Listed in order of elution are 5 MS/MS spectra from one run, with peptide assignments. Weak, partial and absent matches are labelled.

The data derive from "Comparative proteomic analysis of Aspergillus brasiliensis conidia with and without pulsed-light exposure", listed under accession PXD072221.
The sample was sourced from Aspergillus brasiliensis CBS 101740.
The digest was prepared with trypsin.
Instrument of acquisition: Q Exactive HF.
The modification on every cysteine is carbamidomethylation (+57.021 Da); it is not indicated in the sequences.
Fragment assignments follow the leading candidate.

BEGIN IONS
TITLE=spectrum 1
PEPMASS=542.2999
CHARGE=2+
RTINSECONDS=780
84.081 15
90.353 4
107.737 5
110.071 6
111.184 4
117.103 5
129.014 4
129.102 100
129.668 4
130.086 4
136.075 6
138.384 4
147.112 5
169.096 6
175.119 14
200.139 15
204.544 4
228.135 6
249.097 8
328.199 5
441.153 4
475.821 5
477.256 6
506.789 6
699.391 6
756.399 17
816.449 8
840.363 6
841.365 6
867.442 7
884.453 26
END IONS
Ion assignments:
- 175.12: y1 +R
- 699.39: y5
- 756.40: y6 +G
- 884.45: y7 +Q
- 506.79: y8++ +K
- 200.14: b2 +AK
- 328.20: b3 +Q
- 867.44: y7-NH3
- 84.08: K-NH3 immonium
- 136.08: Y immonium
ID: AKQGYVVYR 0.90

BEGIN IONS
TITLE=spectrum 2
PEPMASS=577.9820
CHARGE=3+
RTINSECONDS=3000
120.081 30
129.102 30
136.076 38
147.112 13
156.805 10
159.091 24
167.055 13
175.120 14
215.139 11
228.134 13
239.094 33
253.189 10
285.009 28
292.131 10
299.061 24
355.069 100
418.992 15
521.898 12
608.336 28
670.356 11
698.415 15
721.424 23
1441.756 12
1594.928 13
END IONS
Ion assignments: -
ID: no peptide assigned

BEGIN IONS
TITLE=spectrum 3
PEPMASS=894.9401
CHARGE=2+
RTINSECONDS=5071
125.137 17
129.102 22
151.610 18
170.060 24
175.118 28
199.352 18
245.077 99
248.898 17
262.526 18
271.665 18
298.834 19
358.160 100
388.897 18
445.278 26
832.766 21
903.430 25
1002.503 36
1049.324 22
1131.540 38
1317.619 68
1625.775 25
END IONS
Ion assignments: -
ID: unknown

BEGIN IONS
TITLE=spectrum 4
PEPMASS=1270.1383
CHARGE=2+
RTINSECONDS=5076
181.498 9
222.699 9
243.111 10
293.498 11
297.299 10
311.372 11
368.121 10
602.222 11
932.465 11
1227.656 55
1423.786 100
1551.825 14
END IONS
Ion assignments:
- 1227.66: y13
- 1423.79: y15 +PV
- 1551.83: y16 +Q
- 602.22: b5
- 243.11: internal-GGGA
ID: DNWADWSLQPVPSGGGAATLELVR 0.60

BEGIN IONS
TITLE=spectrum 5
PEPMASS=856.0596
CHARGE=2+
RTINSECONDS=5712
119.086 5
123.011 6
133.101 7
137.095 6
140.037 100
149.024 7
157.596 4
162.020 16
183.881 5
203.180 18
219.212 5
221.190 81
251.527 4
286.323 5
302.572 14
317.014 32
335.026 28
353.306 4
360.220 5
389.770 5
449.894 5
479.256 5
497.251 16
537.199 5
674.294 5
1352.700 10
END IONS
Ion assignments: -
ID: no peptide assigned